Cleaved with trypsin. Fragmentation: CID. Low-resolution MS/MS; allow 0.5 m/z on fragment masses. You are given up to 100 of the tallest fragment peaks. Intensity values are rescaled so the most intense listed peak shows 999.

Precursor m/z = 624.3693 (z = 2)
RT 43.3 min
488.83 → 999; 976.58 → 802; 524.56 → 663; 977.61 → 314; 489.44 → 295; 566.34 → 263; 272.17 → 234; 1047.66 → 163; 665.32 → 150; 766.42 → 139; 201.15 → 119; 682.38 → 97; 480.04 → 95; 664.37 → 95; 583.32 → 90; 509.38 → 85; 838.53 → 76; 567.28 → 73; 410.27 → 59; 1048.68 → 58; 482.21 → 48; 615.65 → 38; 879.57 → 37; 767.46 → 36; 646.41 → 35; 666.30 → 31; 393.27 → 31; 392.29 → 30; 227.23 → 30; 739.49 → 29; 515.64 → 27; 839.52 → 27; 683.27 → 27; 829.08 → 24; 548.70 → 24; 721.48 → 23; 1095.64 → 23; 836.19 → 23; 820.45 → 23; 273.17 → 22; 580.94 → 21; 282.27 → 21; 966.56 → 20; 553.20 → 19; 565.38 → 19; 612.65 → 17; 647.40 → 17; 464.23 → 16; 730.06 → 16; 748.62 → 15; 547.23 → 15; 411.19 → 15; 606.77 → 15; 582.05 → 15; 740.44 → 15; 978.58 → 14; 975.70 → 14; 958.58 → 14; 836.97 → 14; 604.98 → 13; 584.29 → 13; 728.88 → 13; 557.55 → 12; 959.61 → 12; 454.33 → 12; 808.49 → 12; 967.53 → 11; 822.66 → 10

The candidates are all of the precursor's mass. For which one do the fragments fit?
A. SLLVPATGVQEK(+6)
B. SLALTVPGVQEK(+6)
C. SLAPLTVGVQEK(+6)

C, i.e. SLAPLTVGVQEK(+6).

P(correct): 99%
Fragment assignments: 201.15 = b2; 272.17 = b3; 282.27 = y2; 392.29 = y3-H2O; 393.27 = y3-NH3; 410.27 = y3; 411.19 = y3 iso1; 480.04 = y9-H2O++; 482.21 = b5; 488.83 = y9++; 509.38 = y4; 524.56 = y10++; 566.34 = y5; 567.28 = y5 iso1; 580.94 = y11++; 583.32 = b6; 584.29 = b6 iso1; 664.37 = b7-H2O; 665.32 = y6; 666.30 = y6 iso1; 682.38 = b7; 683.27 = b7 iso1; 721.48 = b8-H2O; 739.49 = b8; 740.44 = b8 iso1; 766.42 = y7; 767.46 = y7 iso1; 820.45 = b9-H2O; 838.53 = b9; 839.52 = b9 iso1; 879.57 = y8; 966.56 = b10; 967.53 = b10 iso1; 976.58 = y9; 977.61 = y9 iso1; 1047.66 = y10; 1048.68 = y10 iso1; 1095.64 = b11